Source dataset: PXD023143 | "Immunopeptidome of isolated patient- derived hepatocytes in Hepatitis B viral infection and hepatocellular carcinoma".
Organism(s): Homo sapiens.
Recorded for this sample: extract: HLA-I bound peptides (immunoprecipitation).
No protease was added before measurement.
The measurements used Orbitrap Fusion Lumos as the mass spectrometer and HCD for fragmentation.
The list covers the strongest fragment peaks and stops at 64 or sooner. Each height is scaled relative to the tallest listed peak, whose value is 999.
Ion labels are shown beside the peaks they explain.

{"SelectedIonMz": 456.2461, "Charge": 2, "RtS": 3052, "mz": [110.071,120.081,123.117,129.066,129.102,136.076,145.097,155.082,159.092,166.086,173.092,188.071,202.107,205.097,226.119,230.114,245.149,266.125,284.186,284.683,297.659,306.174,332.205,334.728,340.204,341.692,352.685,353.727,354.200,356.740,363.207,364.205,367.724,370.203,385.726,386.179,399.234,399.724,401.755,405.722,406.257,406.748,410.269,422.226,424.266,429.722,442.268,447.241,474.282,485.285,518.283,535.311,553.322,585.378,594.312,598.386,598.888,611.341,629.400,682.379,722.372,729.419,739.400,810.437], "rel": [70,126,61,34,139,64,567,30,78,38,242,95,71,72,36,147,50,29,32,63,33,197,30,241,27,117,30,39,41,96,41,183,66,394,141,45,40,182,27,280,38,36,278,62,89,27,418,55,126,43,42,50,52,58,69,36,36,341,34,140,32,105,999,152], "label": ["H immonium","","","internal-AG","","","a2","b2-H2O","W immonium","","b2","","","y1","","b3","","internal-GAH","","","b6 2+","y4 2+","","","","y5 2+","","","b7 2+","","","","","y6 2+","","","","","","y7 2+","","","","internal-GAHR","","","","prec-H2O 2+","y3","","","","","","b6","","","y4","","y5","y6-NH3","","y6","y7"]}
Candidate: TAGAHRLW, 99%
Modifications: none; Formula: C41H62N14O10; Matched intensity: 57%; Cleavages seen: 7 of 7; Observed mass: 910.478 Da